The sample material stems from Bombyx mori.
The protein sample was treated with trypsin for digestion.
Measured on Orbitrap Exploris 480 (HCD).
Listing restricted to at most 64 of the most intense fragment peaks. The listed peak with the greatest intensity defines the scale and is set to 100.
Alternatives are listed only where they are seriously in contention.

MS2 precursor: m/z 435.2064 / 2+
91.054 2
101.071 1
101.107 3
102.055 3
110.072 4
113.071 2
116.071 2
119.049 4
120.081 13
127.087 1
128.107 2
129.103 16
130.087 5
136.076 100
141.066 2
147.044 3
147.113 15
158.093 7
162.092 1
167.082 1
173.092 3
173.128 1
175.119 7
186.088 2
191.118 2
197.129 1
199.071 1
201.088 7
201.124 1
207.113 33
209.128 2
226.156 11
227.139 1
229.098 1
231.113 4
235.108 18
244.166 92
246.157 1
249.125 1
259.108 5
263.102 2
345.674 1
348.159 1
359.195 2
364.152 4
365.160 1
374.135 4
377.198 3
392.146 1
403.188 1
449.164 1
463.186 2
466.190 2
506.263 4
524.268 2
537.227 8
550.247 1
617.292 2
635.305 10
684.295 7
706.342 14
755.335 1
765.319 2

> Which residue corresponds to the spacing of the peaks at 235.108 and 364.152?
The gap comes to 129.044. The residue that fits is glutamate (E), residue mass 129.043.

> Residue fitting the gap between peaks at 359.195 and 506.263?
Observed 147.068, residue mass 147.068, matched to phenylalanine (F).

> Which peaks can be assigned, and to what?
y1 (147.113), y2 (244.166), y3 (359.195), y4 (506.263), y5 (635.305), y6 (706.342), b2 (235.108), b3 (364.152), y1-H2O (129.103), y1-NH3 (130.087), y2-H2O (226.156), y2-NH3 (227.139), y5-H2O (617.292), a2 (207.113), internal AE-CO (173.092), internal AE (201.088), internal FD (263.102), internal AEF (348.159), internal EFD-H2O (374.135), internal EFD (392.146), internal AEFD (463.186), K immonium (101.107), E immonium (102.055), F immonium (120.081), Y immonium (136.076)

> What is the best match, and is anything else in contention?
YAEFDPK - 0.99

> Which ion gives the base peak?
m/z 136.076 is Y immonium: the immonium ion of tyrosine.

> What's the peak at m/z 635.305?
m/z: 635.305 | Ion: y5 | Description: the last 5 residues (EFDPK), charge 1+

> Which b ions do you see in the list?
b2 and b3.